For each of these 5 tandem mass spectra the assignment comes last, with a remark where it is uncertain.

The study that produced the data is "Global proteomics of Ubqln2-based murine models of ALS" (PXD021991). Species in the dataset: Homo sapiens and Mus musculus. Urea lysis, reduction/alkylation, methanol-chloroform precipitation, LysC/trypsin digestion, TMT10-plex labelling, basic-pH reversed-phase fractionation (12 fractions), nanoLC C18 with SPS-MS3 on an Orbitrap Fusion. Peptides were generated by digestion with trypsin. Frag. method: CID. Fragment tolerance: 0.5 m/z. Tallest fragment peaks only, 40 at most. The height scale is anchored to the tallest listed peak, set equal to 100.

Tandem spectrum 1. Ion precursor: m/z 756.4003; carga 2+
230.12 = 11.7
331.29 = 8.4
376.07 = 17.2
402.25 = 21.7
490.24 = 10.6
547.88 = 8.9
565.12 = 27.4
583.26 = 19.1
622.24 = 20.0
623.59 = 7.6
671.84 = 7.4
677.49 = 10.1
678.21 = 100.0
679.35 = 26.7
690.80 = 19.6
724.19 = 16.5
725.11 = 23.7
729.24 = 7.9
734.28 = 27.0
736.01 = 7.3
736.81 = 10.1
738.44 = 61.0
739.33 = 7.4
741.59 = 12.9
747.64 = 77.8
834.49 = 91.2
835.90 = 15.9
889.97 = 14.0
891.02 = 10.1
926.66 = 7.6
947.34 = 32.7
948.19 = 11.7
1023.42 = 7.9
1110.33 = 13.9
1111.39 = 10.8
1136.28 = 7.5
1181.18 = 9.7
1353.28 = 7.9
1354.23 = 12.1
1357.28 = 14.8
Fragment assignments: 331.29 (b1) | 376.07 (y1) | 402.25 (b2) | 490.24 (y2) | 565.12 (b3) | 622.24 (b4) | 678.21 (y4) | 679.35 (y4 13C) | 747.64 (parent-H2O(2+)) | 834.49 (b6) | 947.34 (y7) | 948.19 (y7 13C) | 1110.33 (y8) | 1111.39 (y8 13C) | 1136.28 (b9)
Matches:
1. (+229.16)-TAYGPN(+0.98)GMNK(+229.16)	99%

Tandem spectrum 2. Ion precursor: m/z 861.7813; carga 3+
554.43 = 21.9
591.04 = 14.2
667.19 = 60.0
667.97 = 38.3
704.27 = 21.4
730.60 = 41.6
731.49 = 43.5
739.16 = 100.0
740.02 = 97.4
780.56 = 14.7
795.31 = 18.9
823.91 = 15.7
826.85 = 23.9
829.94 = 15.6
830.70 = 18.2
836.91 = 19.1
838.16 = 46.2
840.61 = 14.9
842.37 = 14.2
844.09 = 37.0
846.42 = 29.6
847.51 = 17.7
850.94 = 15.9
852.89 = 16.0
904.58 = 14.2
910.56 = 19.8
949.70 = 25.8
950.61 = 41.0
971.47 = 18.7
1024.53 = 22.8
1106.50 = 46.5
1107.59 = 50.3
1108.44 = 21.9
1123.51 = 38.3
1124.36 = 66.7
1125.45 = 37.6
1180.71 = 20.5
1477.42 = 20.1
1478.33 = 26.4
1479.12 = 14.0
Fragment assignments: 554.43 (y8(2+)) | 591.04 (b9(2+)) | 739.16 (b12(2+)) | 780.56 (y13(2+)) | 836.91 (b14(2+)) | 838.16 (y14(2+)) | 949.70 (b17-H2O(2+)) | 1024.53 (b7) | 1106.50 (b8-NH3) | 1107.59 (y8) | 1108.44 (y8 13C) | 1123.51 (b8) | 1180.71 (b9)
Matches:
1. (+229.16)-ESTSFQDVGPQAPVGSVYQ(+0.98)K(+229.16)	25%
2. (+229.16)-ESTSFQDVGPQ(+0.98)APVGSVYQK(+229.16)	20%
The site of the modification is ambiguous.

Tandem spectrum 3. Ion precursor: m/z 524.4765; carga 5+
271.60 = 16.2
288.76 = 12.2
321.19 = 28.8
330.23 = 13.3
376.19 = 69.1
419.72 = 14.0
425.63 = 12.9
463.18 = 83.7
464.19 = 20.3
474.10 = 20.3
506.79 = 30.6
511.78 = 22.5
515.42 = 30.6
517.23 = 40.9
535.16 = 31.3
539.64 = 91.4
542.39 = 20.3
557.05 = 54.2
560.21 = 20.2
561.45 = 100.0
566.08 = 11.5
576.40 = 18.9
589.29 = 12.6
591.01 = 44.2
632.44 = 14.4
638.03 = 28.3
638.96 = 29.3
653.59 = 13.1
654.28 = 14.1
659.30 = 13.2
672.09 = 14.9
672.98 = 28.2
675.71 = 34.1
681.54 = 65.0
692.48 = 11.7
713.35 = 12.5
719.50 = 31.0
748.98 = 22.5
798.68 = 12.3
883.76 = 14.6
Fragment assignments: 288.76 (y3(2+)) | 330.23 (a1 or b4(2+)) | 376.19 (y1) | 463.18 (y2) | 464.19 (y2 13C) | 560.21 (b3) | 576.40 (y3) | 591.01 (y8(2+)) | 638.03 (b10(2+)) | 659.30 (b4) | 719.50 (b11(2+)) | 883.76 (b14(2+))
Matches:
1. (+229.16)-QTTVSNSQQAYQEAFEISK(+229.16) via the M+1 peak	90%

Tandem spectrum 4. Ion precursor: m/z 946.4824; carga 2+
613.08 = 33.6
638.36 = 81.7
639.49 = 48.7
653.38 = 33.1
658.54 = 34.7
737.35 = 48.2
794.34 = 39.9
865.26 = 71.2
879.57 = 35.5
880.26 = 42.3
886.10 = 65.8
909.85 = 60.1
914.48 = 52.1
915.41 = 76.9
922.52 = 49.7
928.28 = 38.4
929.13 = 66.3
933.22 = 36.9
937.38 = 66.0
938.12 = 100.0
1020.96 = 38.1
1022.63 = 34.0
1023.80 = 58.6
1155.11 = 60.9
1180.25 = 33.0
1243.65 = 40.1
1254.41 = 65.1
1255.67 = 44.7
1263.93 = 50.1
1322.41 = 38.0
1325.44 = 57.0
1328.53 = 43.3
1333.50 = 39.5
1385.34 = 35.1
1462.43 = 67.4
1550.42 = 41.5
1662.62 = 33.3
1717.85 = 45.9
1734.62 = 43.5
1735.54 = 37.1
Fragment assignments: 638.36 (b4) | 737.35 (b5) | 794.34 (b6) | 937.38 (y8) | 1243.65 (b10)
Matches:
1. (+229.16)-LSHAVGC(+57.02)AFAAC(+57.02)LER via the M+1 peak	55%

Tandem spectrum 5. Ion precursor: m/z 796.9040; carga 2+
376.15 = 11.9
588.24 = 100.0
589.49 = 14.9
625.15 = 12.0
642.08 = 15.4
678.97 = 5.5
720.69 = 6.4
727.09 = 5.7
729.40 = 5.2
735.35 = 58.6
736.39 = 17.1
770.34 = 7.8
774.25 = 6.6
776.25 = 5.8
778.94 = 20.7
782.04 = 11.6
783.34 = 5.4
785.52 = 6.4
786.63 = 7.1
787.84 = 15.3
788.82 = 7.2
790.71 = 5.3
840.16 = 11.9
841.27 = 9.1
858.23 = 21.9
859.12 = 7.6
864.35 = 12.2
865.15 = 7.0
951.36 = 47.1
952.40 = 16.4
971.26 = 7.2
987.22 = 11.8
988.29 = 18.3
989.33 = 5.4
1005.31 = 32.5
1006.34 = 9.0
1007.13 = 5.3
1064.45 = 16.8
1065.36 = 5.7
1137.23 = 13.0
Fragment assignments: 376.15 (y1) | 588.24 (y3) | 625.15 (b6-NH3) | 642.08 (b6) | 729.40 (b7) | 735.35 (y4) | 736.39 (y4 13C) | 787.84 (parent-H2O(2+)) | 840.16 (b8-H2O) | 858.23 (b8) | 859.12 (b8 13C) | 864.35 (y5) | 951.36 (y6) | 952.40 (y6 13C) | 988.29 (b9-NH3) | 989.33 (b9-NH3 13C) | 1005.31 (b9) | 1006.34 (b9 13C) | 1064.45 (y7) | 1065.36 (y7 13C)
Matches:
1. ANDDLLSEFPDK(+229.16)	99%